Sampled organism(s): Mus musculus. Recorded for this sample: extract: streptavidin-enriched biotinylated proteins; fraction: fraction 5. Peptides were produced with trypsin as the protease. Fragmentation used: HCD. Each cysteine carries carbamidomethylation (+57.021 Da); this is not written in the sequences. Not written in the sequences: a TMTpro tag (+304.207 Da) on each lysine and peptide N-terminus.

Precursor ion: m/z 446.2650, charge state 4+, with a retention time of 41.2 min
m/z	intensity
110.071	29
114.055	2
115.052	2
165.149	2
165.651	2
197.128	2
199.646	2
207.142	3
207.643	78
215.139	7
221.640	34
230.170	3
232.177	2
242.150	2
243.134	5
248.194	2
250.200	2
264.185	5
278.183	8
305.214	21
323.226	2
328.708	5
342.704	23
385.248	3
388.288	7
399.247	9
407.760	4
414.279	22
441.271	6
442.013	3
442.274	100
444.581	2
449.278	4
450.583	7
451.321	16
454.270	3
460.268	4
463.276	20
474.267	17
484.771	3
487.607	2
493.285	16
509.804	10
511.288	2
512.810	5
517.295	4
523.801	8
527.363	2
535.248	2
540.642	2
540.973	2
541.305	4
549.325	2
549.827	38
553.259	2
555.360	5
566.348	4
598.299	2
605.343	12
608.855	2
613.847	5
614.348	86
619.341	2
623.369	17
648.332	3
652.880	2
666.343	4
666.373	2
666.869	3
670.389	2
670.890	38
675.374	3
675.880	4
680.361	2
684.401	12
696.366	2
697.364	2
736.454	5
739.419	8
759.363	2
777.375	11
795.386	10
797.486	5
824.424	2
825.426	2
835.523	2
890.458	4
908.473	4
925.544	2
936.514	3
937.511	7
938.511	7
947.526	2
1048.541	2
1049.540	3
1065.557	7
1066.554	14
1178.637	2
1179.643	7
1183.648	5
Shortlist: none found